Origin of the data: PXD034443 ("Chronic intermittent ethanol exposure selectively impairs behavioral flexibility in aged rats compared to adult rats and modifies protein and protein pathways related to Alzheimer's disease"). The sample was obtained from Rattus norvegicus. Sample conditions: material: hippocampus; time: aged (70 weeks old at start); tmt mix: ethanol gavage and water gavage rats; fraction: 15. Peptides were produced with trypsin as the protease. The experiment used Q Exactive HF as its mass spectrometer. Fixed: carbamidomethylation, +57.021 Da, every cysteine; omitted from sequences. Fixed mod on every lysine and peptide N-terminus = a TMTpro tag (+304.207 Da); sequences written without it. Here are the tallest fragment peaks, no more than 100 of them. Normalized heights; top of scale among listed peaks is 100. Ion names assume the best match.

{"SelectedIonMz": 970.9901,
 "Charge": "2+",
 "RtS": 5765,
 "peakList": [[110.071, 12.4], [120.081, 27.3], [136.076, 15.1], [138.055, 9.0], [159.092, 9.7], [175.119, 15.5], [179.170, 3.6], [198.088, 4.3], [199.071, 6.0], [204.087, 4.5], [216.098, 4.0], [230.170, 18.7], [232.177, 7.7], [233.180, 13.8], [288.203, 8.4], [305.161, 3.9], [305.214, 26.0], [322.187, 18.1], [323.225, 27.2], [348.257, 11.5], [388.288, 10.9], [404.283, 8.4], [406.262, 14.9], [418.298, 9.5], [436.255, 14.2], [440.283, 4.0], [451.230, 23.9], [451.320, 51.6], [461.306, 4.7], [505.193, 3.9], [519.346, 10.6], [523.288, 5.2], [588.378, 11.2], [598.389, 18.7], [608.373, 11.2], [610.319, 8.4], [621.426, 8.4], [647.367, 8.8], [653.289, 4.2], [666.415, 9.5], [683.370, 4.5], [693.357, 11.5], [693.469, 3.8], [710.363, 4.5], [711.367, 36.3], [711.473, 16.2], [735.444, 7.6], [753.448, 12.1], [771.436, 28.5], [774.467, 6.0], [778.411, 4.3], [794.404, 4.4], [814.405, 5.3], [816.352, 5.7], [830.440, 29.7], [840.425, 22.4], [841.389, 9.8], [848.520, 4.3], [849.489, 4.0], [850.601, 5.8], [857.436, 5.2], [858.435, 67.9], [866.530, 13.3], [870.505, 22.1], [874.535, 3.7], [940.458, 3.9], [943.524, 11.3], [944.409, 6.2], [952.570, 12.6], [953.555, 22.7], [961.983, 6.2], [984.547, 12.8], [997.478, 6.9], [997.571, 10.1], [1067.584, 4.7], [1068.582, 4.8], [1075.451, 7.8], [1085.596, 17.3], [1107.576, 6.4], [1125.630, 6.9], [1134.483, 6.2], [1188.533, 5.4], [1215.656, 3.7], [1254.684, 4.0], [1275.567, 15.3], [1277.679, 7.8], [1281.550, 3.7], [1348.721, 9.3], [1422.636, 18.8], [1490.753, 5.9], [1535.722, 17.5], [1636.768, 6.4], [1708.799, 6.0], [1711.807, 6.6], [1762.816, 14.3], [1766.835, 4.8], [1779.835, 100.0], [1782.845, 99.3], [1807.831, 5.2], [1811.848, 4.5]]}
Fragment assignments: {"175.119": "y1", "322.187": "y2", "451.230": "y3", "653.289": "y5", "816.352": "y6", "944.409": "y7", "1075.451": "y8", "1188.533": "y9", "1275.567": "y10", "1422.636": "y11", "1535.722": "y12", "406.262": "b1", "519.346": "b2", "666.415": "b3", "753.448": "b4", "866.530": "b5", "997.571": "b6", "1125.630": "b7", "1490.753": "b10", "305.161": "y2-NH3", "848.520": "b5-H2O", "961.983": "p-H2O^2", "120.081": "immonium F", "136.076": "immonium Y", "305.214": "tag ion"}
First choice: TLFSLMQYSDEFR
Match confidence: confident, 99%
Modifications: only the fixed ones
Matched intensity: 23%
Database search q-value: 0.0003
Residues whose order the peaks leave open: S9-D10